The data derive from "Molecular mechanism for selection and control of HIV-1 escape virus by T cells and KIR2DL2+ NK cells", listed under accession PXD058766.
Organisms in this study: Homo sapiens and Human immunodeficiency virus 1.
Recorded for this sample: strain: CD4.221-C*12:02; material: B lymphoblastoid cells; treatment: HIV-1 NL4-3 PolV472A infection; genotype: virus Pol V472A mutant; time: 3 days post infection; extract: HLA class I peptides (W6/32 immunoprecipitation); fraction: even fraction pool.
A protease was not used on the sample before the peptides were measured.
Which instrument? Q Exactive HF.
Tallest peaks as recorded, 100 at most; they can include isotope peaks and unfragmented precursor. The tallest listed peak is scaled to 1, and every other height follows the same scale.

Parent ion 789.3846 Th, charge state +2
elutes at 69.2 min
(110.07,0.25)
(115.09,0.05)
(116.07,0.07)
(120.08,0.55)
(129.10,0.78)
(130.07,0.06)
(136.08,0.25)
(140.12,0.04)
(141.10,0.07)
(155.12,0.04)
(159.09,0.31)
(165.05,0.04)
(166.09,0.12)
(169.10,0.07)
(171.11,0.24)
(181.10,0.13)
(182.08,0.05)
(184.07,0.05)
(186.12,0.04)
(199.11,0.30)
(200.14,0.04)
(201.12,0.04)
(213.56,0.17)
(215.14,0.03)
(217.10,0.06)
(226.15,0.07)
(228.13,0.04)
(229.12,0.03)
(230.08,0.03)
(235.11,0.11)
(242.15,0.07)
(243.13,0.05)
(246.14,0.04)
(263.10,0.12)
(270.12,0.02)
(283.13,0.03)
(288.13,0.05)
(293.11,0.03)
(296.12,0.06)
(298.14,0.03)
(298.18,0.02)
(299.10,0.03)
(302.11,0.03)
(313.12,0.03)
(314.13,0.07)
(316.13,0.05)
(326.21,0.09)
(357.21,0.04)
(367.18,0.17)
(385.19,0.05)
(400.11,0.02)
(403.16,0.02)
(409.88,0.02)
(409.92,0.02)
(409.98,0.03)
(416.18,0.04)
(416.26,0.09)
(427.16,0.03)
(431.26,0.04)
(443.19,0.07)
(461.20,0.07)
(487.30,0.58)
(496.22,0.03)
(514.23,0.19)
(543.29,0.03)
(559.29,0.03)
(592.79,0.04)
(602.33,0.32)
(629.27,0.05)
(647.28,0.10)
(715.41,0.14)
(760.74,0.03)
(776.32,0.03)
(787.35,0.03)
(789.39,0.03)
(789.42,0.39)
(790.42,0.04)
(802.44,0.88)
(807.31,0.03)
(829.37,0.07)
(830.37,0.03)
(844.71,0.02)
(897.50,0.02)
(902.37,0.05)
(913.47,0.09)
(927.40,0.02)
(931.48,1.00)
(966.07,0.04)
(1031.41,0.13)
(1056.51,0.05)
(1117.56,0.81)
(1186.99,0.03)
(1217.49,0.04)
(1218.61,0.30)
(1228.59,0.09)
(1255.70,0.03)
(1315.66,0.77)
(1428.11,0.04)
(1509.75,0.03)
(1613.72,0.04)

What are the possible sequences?
FDPTWESLDARQL (99%)

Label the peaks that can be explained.
Imm-F (120.08) | Imm-W (159.09) | PT-CO internal (171.11) | PT-H2O internal (181.10) | PT internal (199.11) | SL internal (201.12) | LD internal (229.12) | a2 (235.11) | y2-H2O (242.15) | y2-NH3 (243.13) | b2 (263.10) | TW-H2O internal (270.12) | TW internal (288.13) | DPT-H2O internal (296.12) | DPT internal (314.13) | WE internal (316.13) | PTW-H2O internal (367.18) | PTW internal (385.19) | WES internal (403.16) | y3 (416.26) | b4-H2O (443.19) | b4 (461.20) | y4 (487.30) | PTWE internal (514.23) | y9²⁺ (559.29) | y5 (602.33) | b5-H2O (629.27) | b5 (647.28) | y6 (715.41) | b6 (776.32) | p²⁺ (789.39) | y7 (802.44) | y8-H2O (913.47) | y8 (931.48) | y9 (1117.56) | y10 (1218.61) | y11 (1315.66)

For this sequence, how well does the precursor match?
With a calculated m/z of 789.3834, the error comes to +1.6 ppm.

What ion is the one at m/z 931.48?
The peak at m/z 931.48 comes from y8, that is, the last 8 residues (ESLDARQL), charge 1+.

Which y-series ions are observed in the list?
y3, y4, y5, y6, y7, y8, y9, y10 and y11.

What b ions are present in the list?
b2, b4, b5 and b6.